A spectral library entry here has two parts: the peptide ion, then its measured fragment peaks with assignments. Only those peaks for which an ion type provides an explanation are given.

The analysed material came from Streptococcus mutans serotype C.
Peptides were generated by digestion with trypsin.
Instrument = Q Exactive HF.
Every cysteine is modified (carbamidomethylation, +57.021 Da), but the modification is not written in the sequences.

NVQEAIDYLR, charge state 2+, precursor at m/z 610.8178
86.097 100 Imm-L/I
88.040 13 Imm-D
101.071 17 Imm-Q
136.076 43 Imm-Y
175.119 29 y1
186.124 93 a2
214.118 20 b2
228.134 5 internal VQ
258.108 13 internal QE
288.203 16 y2
329.145 4 internal QEA
451.266 42 y3
495.257 18 y8-H2O 2+
495.750 7 y8-NH3 2+
566.291 35 y4
679.377 26 y5
750.411 46 y6
879.456 45 y7
989.496 10 y8-H2O
990.492 28 y8-NH3
1007.513 50 y8
Assignment confidence: 0.99

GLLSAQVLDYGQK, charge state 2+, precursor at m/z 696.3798
101.071 23 Imm-Q
129.102 25 y1-H2O
130.086 13 y1-NH3
131.081 5 internal SA-CO
136.075 17 Imm-Y
143.117 100 a2
147.112 24 y1
159.076 13 internal SA
171.112 78 b2
173.128 32 internal LS-CO
183.113 12 internal LS-H2O
200.103 15 internal AQ
201.123 33 internal LS
257.158 4 y2-H2O
258.144 25 y2-NH3
275.170 9 y2
279.097 6 internal DY
284.196 21 b3
287.134 18 internal SAQ
299.170 5 internal AQV
328.188 4 internal VLD
332.192 37 y3
343.233 25 a4
353.216 13 b4-H2O
371.228 10 b4
386.203 9 internal SAQV
424.256 5 b5-H2O
495.255 78 y4
610.279 45 y5
706.340 4 y6-NH3
723.365 69 y6
822.433 57 y7
932.475 11 y8-H2O
933.469 27 y8-NH3
950.494 28 y8
1021.529 39 y9
1091.532 6 y10-NH3
1108.561 70 y10
1221.632 11 y11
Assignment confidence: 0.99

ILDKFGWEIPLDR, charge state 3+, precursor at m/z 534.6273
120.081 5 Imm-F
158.092 4 y1-NH3
159.091 7 Imm-W
175.119 40 y1
183.149 10 internal IP-CO
199.180 24 a2
211.143 6 internal IP
227.175 8 b2
244.130 7 internal DK
250.644 18 y4 2+
273.117 4 y2-NH3
290.145 4 y2
326.170 3 internal PLD
403.229 12 y3
483.255 10 y4-NH3
500.281 100 y4
504.283 5 internal LDKF
613.367 17 y5
622.325 21 y10-NH3 2+
630.838 3 y10 2+
674.384 4 b6
688.352 3 y11 2+
742.408 12 y6
860.459 4 b7
928.490 7 y7
985.507 22 y8
989.507 12 b8
1132.577 19 y9
Assignment confidence: 0.99